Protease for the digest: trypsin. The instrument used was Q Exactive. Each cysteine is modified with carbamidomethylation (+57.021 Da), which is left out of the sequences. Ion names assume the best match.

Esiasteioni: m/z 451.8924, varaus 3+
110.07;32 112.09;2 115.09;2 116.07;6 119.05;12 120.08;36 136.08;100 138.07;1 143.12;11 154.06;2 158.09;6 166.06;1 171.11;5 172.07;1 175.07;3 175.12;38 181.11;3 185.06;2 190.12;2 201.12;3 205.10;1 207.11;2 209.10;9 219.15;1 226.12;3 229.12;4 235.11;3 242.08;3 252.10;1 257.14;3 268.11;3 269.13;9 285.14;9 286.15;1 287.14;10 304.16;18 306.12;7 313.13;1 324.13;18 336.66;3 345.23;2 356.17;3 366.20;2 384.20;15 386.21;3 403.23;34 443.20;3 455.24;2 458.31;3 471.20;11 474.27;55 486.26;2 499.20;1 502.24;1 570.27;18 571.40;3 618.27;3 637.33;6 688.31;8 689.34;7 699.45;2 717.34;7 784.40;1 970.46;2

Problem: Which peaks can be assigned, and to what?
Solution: 175.12: y1 +R; 304.16: y2 +E; 403.23: y3 +V; 474.27: y4 +A; 637.33: y5 +Y; 784.40: y6 +F; 970.46: y8 +AD; 384.20: b3 +VFH; 455.24: b4 +A; 570.27: b5 +D; 717.34: b6 +F; 158.09: y1-NH3; 286.15: y2-H2O; 287.14: y2-NH3; 386.21: y3-NH3; 366.20: b3-H2O; 219.15: a2; 143.12: internal AV-CO; 171.11: internal AV; 181.11: internal HA-CO; 201.12: internal VE-CO; 207.11: internal YA-CO; 209.10: internal HA; 229.12: internal VE; 235.11: internal YA; 257.14: internal FH-CO; 285.14: internal FH; 324.13: internal HAD; 356.17: internal FHA; 471.20: internal FHAD; 110.07: imm H; 112.09: imm R-NH3; 120.08: imm F; 136.08: imm Y

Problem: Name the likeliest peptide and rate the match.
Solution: VFHADFYAVER
Probability: 0.99
Runners-up: -

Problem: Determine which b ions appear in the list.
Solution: b3, b4, b5 and b6.